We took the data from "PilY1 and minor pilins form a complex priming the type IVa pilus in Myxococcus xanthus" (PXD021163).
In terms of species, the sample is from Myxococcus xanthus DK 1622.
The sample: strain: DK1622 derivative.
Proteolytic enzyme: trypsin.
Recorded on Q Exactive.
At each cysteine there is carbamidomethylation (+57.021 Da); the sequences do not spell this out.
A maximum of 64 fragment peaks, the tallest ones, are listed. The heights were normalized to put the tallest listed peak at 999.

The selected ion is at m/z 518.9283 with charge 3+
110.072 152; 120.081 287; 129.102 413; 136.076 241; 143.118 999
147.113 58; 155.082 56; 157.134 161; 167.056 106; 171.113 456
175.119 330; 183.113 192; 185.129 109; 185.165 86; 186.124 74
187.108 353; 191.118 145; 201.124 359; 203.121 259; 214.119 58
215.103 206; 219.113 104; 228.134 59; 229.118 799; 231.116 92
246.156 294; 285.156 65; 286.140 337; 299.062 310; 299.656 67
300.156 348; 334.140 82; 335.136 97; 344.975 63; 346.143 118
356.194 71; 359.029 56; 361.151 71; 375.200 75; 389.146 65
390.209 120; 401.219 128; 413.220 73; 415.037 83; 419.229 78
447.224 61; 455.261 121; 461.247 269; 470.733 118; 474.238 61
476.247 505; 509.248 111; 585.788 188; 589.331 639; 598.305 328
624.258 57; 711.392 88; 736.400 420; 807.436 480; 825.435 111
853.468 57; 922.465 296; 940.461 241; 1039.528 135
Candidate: GLDVMVDNLHASQR (confidence 0.99)
Modified residues: none
Elemental formula: C64H107N21O22S
Mass error: +0.7 ppm
Bond coverage: 11 of 13
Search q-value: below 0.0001
Measured neutral mass: 1553.763 Da
Peak assignments:
- 175.12: y1
- 390.21: y3
- 461.25: y4
- 598.31: y5
- 299.66: y5 2+
- 711.39: y6
- 356.19: y6 2+
- 825.44: y7
- 413.22: y7 2+
- 940.46: y8
- 470.73: y8 2+
- 1039.53: y9
- 585.79: y10 2+
- 171.11: b2
- 286.14: b3
- 143.12: a2
- 346.14: internal DVM
- 110.07: H immonium